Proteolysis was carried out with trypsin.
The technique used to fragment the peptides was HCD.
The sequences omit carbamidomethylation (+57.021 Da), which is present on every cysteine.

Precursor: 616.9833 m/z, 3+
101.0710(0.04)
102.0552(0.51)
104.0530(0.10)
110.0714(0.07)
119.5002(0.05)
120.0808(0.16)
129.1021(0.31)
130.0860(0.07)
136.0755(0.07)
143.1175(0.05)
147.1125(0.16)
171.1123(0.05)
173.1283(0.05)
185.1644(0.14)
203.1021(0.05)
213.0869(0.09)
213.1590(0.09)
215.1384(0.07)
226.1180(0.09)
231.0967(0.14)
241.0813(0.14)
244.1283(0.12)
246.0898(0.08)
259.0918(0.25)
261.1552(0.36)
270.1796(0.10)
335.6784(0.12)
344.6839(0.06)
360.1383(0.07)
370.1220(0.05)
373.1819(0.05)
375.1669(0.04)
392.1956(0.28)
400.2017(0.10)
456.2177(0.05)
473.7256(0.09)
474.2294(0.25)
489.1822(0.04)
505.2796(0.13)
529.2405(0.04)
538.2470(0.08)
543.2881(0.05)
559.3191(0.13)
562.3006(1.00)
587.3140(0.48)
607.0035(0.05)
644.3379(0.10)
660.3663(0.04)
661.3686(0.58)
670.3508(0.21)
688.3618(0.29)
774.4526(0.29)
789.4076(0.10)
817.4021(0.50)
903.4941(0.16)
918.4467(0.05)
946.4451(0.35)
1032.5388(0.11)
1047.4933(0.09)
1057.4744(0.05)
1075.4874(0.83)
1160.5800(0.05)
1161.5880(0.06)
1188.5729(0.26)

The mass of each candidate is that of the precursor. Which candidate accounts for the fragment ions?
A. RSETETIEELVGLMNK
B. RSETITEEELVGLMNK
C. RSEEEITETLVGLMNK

Candidate B: RSETITEEELVGLMNK. The matched b and y ions number 18 for A, 21 for B and 11 for C.

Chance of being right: 99%
Fragment matches:
m/z 562.3006: y5
m/z 1075.4874: b9
m/z 661.3686: y6
m/z 102.0552: Imm-E
m/z 817.4021: b7
m/z 587.3140: b5
m/z 261.1552: y2
m/z 946.4451: b8
m/z 129.1021: y1-H2O
m/z 688.3618: b6
m/z 774.4526: y7
m/z 392.1956: y3
m/z 1188.5729: b10
m/z 474.2294: b4
m/z 259.0918: EE internal
m/z 670.3508: b6-H2O
m/z 903.4941: y8
m/z 147.1125: y1
m/z 185.1644: LV-CO internal
m/z 231.0967: ET internal
m/z 241.0813: EE-H2O internal
m/z 559.3191: a5
m/z 505.2796: y4
m/z 244.1283: y2-NH3
m/z 335.6784: b6-H2O 2+
m/z 1032.5388: y9
m/z 644.3379: y6-NH3
m/z 400.2017: b7-H2O 2+
m/z 104.0530: Imm-M
m/z 789.4076: a7
m/z 270.1796: LVG internal
m/z 213.1590: LV internal
m/z 473.7256: b8 2+
m/z 213.0869: ET-H2O internal
m/z 1047.4933: a9
m/z 538.2470: b9 2+
m/z 246.0898: MN internal
m/z 130.0860: y1-NH3
m/z 215.1384: TI internal
m/z 360.1383: TEE internal
m/z 344.6839: b6 2+
m/z 1161.5880: y10
m/z 1160.5800: a10
m/z 171.1123: GL internal
m/z 456.2177: b4-H2O
m/z 918.4467: a8
m/z 373.1819: b3
m/z 203.1021: ET-CO internal
m/z 1057.4744: b9-H2O
m/z 143.1175: GL-CO internal
m/z 529.2405: b9-H2O 2+
m/z 375.1669: y3-NH3
m/z 489.1822: TEEE internal
m/z 660.3663: a6